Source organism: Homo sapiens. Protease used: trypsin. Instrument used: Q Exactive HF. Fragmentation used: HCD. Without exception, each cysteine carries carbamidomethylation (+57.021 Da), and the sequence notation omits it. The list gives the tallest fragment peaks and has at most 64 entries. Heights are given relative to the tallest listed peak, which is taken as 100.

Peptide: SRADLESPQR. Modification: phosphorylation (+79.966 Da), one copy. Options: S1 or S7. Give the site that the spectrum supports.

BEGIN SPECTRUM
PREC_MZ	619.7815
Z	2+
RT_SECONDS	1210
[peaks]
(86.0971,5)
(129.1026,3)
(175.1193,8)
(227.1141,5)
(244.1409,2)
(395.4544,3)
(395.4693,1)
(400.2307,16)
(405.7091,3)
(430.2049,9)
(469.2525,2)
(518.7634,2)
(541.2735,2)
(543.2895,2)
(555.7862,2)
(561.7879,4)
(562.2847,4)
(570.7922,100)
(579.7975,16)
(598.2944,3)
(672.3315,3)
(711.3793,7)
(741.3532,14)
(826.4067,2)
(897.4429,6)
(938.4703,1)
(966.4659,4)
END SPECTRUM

The site is S7, and the peptide is written SRADLES(ph)PQR. The observation of b2 at 244.1409, b4 at 430.2049 and b6 at 672.3315 is consistent with S7 and inconsistent with S1.

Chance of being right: 0.99
Assigned peaks: 86.0971 Imm-L/I | 175.1193 y1 | 227.1141 b2-NH3 | 244.1409 b2 | 400.2307 y3 | 430.2049 b4 | 469.2525 y4-H3PO4 | 543.2895 b5 | 570.7922 prec-H3PO4(2+) | 598.2944 y5-H3PO4 | 672.3315 b6 | 711.3793 y6-H3PO4 | 741.3532 b7-H3PO4 | 826.4067 y7-H3PO4 | 897.4429 y8-H3PO4 | 966.4659 b9-H3PO4